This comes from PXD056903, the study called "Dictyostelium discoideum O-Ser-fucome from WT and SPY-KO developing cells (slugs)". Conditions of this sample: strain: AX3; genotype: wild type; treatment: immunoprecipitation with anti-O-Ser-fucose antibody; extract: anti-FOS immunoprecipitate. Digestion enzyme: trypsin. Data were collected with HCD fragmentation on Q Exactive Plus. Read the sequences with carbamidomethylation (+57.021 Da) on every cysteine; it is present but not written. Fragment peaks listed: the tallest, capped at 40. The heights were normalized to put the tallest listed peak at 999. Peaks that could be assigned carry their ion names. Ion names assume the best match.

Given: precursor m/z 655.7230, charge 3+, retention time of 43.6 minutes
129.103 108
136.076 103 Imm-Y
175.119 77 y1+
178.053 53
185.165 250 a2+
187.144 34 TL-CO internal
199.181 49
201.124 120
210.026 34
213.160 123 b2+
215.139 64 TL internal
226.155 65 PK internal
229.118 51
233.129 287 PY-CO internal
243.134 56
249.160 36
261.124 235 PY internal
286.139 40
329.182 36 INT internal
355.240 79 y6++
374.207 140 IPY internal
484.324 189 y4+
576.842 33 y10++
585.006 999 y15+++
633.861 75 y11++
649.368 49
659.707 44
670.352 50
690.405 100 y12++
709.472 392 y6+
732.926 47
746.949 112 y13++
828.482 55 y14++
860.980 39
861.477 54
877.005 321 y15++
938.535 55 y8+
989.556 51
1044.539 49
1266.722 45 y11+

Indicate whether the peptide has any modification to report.
Nope.

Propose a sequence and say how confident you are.
VIPYLINTLNDPKPLVR (0.99)